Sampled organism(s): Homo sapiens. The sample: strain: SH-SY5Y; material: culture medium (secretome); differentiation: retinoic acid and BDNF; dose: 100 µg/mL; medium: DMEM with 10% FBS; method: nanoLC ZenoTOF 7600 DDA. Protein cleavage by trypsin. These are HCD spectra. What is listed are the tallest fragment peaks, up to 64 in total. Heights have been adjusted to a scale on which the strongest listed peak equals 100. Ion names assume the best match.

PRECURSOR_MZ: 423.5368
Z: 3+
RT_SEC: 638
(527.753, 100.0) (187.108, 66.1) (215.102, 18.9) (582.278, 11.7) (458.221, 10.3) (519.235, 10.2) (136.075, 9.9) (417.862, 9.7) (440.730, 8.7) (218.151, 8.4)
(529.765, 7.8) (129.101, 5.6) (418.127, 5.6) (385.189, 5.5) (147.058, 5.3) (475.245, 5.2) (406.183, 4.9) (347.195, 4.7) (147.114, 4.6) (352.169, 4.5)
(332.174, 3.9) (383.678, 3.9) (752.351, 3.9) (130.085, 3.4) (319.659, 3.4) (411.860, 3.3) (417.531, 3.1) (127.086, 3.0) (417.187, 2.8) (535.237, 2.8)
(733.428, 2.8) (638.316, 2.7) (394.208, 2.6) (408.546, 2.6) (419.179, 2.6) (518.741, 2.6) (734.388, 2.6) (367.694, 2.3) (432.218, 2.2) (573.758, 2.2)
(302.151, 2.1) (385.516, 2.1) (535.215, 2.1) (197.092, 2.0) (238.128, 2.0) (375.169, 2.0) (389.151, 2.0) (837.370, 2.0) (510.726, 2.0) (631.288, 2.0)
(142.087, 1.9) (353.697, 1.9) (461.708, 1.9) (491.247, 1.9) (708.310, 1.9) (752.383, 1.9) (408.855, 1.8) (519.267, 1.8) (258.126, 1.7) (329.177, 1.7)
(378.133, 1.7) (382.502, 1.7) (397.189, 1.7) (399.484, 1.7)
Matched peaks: 129.101 y1-H2O+ | 130.085 y1-NH3+ | 136.075 imm Y | 147.114 y1+ | 187.108 a2+ | 197.092 b2-H2O+ | 215.102 b2+ | 218.151 y2+ | 238.128 y4++ | 319.659 y5++ | 329.177 y3-H2O+ | 347.195 y3+ | 352.169 y8+++ | 389.151 b3+ | 417.531 precursor-H2O+++ | 417.862 precursor-NH3+++ | 432.218 y7-NH3++ | 440.730 y7++ | 458.221 y4-NH3+ | 461.708 b7++ | 475.245 y4+ | 518.741 y8-H2O++ | 519.235 y8-NH3++ | 527.753 y8++ | 535.215 int NYQE | 631.288 b5+ | 638.316 y5+ | 752.351 y6+
Suggested sequence: DVC[+71.0371]KNYQEAK
Estimated confidence: high
Competing matches: none
Theoretical neutral mass: 1267.5867 Da | Error: +1.5 ppm | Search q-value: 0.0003 | Protein match: Albumin (ALB, P02769) | Residues: 337-346